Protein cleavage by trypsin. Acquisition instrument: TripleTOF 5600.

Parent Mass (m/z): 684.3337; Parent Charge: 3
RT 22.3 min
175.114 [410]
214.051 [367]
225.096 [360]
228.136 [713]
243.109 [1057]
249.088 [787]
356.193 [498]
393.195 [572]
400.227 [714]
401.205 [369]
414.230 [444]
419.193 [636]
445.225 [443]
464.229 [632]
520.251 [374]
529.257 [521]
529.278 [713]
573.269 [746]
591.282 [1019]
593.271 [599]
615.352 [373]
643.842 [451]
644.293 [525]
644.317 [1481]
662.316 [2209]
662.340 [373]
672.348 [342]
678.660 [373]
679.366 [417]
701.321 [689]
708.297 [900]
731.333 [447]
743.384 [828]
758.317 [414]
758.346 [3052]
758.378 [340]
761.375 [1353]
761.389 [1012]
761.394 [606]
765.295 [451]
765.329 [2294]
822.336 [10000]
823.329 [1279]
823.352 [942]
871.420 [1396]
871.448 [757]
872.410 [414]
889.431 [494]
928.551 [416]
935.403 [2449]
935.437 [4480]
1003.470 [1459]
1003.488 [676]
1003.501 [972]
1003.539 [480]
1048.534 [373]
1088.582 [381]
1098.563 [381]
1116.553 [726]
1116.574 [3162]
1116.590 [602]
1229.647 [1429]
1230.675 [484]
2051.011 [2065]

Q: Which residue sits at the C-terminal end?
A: R, arginine.

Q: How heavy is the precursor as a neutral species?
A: 2049.979 Da, obtained as 3 × (m/z − 1.00728).

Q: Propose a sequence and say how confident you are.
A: TM[+15.9949]VATAAVQNLLGGDEAM[+15.9949]AR
Confidence: confident

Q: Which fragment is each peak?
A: 393.20 [y3] | 464.23 [y4] | 593.27 [y5] | 708.30 [y6] | 765.33 [y7] | 822.34 [y8] | 935.44 [y9] | 249.09 [b2] | 419.19 [b4] | 520.25 [b5] | 591.28 [b6] | 662.32 [b7] | 761.39 [b8] | 889.43 [b9] | 1003.49 [b10] | 1116.57 [b11] | 1229.65 [b12] | 400.23 [y4-CH4SO] | 701.32 [y7-CH4SO] | 758.35 [y8-CH4SO] | 573.27 [b6-H2O] | 644.32 [b7-H2O] | 743.38 [b8-H2O] | 871.45 [b9-H2O] | 872.41 [b9-NH3] | 1098.56 [b11-H2O] | 1088.58 [a11] | 678.66 [prec-NH3+++] | 228.14 [internal VQ] | 243.11 [internal QN] | 356.19 [internal QNL]

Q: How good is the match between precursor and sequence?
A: By calculation the m/z is 684.3347, which means an error of -1.5 ppm.